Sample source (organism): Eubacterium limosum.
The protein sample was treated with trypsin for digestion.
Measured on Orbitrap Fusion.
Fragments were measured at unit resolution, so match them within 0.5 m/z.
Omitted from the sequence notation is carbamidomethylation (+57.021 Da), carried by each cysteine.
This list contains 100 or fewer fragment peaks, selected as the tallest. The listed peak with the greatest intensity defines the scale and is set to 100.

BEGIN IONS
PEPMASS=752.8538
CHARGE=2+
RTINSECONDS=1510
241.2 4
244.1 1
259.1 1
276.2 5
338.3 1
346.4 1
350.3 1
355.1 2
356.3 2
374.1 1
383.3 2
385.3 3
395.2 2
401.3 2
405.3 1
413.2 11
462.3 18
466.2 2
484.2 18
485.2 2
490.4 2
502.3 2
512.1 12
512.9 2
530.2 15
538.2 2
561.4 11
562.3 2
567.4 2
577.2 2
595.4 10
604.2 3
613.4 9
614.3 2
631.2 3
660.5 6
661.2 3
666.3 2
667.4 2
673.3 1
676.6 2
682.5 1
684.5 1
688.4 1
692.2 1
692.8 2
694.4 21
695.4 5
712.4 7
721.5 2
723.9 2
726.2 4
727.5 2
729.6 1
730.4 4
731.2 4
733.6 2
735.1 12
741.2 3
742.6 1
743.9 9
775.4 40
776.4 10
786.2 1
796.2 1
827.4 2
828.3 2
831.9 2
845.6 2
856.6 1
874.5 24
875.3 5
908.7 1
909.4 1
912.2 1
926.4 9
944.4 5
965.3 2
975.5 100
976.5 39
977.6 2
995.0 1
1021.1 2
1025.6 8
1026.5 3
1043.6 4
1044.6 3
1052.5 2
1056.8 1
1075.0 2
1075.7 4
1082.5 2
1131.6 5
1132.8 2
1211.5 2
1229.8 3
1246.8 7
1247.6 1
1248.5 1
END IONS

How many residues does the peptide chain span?
A total of 14 residues.

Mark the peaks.
y2 +EK 276.2, y4 +GE 462.3, y5 +V 561.4, y6 +V 660.5, y7 +D 775.4, y8 +V 874.5, y9 +T 975.5, y11 +GV 1131.6, y12 +D 1246.8, b5 530.2, b6 +T 631.2, b7 +V 730.4, b9 +DV 944.4, b10 +V 1043.6, b2-H2O 241.2, b3-H2O 356.3, b4-H2O 413.2, b5-H2O 512.1, b6-H2O 613.4, b7-H2O 712.4, b9-H2O 926.4, b10-H2O 1025.6, a5 502.3, precursor-H2O(2+) 743.9, y5 isotope 562.3, b6-H2O isotope 614.3, y7 isotope 776.4, y8 isotope 875.3, y9 isotope 976.5, b10-H2O isotope 1026.5, b10 isotope 1044.6, y12 isotope 1247.6

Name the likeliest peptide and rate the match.
1. EEDGVTVDVVGEEK: 99%